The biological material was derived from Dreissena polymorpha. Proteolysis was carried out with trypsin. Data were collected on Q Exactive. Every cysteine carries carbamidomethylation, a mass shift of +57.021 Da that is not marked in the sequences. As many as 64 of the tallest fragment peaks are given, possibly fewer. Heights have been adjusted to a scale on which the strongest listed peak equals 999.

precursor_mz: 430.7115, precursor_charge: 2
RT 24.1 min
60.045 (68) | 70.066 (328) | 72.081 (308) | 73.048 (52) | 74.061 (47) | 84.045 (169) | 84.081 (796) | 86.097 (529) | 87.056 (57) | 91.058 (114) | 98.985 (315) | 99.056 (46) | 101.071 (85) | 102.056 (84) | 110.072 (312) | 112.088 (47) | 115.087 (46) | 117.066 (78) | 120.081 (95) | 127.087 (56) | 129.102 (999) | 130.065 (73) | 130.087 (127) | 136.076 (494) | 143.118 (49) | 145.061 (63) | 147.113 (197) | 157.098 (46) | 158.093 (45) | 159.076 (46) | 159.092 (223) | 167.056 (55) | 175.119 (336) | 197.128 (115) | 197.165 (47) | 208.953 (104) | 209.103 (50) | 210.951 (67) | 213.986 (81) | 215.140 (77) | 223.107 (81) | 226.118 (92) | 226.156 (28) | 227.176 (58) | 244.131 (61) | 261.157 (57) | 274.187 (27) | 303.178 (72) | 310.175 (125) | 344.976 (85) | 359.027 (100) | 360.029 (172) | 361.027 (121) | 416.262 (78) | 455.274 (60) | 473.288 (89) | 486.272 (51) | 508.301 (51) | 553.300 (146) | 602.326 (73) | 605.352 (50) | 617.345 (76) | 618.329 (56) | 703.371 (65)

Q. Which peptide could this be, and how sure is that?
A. GSYGSVYK, probability 95%

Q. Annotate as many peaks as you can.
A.
imm. S 60.045
imm. V 72.081
imm. K-NH3 84.081
a2 117.066
y1-H2O 129.102
y1-NH3 130.087
imm. Y 136.076
b2 145.061
y1 147.113
y2 310.175
y5 553.300

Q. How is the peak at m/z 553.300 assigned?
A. The annotation at m/z 553.300 is y5, which stands for the last 5 residues (GSVYK), charge 1+.